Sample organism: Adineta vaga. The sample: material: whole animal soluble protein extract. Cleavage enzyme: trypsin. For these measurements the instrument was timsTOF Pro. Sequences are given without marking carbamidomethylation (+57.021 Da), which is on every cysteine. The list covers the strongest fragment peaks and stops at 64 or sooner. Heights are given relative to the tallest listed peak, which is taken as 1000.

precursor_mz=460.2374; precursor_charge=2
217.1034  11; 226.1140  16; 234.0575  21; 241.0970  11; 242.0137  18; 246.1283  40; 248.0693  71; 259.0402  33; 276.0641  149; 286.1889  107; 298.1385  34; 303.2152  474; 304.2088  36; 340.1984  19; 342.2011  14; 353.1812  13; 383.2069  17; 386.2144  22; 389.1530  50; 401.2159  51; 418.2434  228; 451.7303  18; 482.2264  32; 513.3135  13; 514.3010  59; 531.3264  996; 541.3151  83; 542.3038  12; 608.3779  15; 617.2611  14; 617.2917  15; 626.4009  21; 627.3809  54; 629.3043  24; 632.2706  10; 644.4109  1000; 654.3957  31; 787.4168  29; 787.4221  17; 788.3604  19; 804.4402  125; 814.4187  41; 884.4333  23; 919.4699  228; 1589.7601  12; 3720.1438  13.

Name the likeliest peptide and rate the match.
DCIIDKR, 0.99

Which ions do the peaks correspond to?
- 248.0693: a2
- 276.0641: b2
- 286.1889: y2-17
- 303.2152: y2
- 342.2011: IID internal
- 389.1530: b3
- 401.2159: y3-17
- 418.2434: y3
- 451.7303: precursor-17(2+)
- 513.3135: y4-18
- 514.3010: y4-17
- 531.3264: y4
- 617.2611: b5
- 626.4009: y5-18
- 627.3809: y5-17
- 644.4109: y5
- 787.4168: y6-17
- 804.4402: y6
- 919.4699: precursor